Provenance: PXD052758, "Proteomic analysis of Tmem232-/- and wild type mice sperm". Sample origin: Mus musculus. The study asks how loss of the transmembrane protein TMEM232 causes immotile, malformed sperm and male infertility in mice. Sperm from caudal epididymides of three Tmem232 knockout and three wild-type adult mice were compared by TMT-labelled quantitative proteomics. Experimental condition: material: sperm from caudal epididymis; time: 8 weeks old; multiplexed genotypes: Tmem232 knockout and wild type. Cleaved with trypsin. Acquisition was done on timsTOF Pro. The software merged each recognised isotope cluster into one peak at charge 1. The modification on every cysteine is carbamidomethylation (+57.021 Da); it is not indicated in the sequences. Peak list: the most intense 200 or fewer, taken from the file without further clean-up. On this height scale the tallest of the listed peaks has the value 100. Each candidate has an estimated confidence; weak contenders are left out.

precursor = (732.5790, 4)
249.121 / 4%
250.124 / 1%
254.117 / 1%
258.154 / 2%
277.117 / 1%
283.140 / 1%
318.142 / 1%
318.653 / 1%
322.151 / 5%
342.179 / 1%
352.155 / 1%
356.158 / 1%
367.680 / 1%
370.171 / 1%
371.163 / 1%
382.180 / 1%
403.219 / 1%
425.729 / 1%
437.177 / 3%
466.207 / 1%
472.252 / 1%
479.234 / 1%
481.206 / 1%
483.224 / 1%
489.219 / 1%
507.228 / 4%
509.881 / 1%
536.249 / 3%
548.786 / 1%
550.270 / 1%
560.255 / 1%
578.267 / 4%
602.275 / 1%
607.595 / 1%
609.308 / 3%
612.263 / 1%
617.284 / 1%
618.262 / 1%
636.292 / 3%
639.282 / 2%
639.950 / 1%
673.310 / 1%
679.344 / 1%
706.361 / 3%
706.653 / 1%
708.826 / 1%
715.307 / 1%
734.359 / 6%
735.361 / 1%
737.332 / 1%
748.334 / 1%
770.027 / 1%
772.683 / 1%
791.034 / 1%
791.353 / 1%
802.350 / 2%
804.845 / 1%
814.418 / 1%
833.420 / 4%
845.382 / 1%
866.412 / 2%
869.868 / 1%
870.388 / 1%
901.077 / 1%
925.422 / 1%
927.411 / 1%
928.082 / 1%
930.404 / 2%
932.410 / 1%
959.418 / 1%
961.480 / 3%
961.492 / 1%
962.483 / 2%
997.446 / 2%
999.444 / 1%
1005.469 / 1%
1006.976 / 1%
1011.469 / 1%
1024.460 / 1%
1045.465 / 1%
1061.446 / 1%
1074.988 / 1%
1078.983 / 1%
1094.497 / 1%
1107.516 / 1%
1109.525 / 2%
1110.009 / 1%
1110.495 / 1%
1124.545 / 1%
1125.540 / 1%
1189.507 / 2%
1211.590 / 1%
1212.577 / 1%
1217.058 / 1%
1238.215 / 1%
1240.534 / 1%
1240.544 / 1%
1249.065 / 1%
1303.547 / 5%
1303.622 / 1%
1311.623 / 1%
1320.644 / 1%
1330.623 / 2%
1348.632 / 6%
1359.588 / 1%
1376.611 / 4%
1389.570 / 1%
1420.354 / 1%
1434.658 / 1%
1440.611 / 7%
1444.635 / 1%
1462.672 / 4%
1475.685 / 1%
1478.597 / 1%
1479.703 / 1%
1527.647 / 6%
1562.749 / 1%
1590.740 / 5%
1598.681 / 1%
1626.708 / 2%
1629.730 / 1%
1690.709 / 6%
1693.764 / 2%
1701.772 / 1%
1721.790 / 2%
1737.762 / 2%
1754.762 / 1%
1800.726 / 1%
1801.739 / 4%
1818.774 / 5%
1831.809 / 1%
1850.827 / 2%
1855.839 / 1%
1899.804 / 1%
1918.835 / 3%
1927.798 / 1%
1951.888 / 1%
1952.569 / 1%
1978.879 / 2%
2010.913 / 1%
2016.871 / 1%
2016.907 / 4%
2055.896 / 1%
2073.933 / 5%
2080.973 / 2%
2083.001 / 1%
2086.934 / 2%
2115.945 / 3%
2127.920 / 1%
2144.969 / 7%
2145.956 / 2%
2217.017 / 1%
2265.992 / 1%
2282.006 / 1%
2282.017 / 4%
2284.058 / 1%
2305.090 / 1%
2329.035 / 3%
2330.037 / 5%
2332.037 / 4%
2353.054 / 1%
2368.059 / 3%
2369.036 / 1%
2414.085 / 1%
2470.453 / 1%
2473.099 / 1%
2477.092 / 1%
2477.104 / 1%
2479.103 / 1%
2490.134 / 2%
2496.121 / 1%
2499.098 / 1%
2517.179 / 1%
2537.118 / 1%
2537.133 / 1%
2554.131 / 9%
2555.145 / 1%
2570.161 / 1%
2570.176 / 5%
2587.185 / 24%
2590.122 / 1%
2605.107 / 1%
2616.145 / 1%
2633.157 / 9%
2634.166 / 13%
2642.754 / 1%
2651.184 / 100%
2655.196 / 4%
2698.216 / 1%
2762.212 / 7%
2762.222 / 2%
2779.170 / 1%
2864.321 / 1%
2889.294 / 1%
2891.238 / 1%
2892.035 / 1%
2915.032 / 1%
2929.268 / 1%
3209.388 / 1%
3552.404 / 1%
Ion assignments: 322.151 y2; 437.177 y3; 536.249 y4; 673.310 y5; 802.350 y6; 930.404 y7; 1061.446 y8; 1189.507 y9; 1303.547 y10; 1440.611 y11; 1527.647 y12; 509.881 y12(3+); 1690.709 y13; 1818.774 y14; 959.418 y15(2+); 639.950 y15(3+); 2016.907 y16; 2073.933 y17; 2144.969 y18; 2282.017 y19; 1249.065 y21(2+); 2554.131 y22; 2651.184 y23; 927.411 y24(3+); 277.117 b2; 1109.525 b11; 999.444 b18(2+); 258.154 y2-CH4SO; 472.252 y4-CH4SO; 609.308 y5-CH4SO; 866.412 y7-CH4SO; 997.446 y8-CH4SO; 1376.611 y11-CH4SO; 1626.708 y13-CH4SO; 1754.762 y14-CH4SO; 1800.726 y14-H2O; 1801.739 y14-NH3; 1899.804 y15-H2O; 2055.896 y17-H2O; 2080.973 y18-CH4SO; 2127.920 y18-NH3; 2479.103 y21-H2O; 1217.058 y21-CH4SO(2+); 1240.534 y21-NH3(2+); 2490.134 y22-CH4SO; 2537.118 y22-NH3; 2587.185 y23-CH4SO; 2633.157 y23-H2O; 2762.212 y24-H2O; 356.158 b3-H2O; 1721.790 b16-NH3; 925.422 b17-NH3(2+); 2473.099 b22-H2O; 249.121 a2; 283.140 int(PGQ); 370.171 int(PGQS); 481.206 int(EHVD); 507.228 int(PGQSH); 578.267 int(PGQSHA); 250.124 a2+i; 2145.956 y18+i; 2555.145 y22+i; 2634.166 y23-H2O+i
Best match: FEPGQSHAGVVQYSHNQMQEHVDM[+15.9949]R 99%
Mods: oxidation on M24; Calculated monoisotopic mass: 2926.2875 Da; Error: -0.2 ppm; Share of listed intensity explained: 64%; Bonds covered: 22 of 24; Protein: Collagen alpha-1(VI) chain (Col6a1, Q04857); Position in protein: 652-676; Taxon: Mus musculus; Observed mass: 2926.287 Da